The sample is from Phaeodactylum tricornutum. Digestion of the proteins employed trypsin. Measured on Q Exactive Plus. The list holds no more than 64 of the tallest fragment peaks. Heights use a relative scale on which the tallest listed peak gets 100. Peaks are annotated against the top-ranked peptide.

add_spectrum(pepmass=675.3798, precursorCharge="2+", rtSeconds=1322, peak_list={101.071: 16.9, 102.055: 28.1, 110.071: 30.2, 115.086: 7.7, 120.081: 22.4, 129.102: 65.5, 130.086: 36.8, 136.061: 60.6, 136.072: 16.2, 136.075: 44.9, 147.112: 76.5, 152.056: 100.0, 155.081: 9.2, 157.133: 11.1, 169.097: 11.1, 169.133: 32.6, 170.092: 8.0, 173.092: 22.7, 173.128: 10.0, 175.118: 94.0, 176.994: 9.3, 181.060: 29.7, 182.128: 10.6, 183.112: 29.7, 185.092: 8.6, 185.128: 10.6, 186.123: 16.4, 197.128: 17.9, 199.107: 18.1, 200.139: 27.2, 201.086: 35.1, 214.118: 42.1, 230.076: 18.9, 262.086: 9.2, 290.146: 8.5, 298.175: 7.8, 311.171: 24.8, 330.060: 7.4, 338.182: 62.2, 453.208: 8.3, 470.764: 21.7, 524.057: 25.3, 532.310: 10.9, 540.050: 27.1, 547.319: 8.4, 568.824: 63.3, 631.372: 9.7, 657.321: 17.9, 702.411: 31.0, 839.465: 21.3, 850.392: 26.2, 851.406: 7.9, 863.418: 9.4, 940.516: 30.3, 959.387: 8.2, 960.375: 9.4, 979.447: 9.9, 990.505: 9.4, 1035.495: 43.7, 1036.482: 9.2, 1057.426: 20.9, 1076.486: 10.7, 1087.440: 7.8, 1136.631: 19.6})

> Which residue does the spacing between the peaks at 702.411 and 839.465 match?
Observed difference: 137.054. Matching residue: histidine (H). Residue mass: 137.059.

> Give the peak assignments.
y_1 147.112
y_5 532.310
y_6 631.372
y_7 702.411
y_8 839.465
y_9 940.516
y_9^2 470.764
y_11 1136.631
y_11^2 568.824
b_2 214.118
b_3 311.171
y_1-H2O 129.102
y_1-NH3 130.086
a_2 186.123
internal-PVT 298.175
internal-VTH 338.182
immonium H 110.071

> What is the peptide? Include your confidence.
VNPVTHAVGNTIK
Probability correct: 99%
Competing matches: nothing close

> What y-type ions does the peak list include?
y1, y5, y6, y7, y8, y9 and y11.

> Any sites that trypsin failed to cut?
None.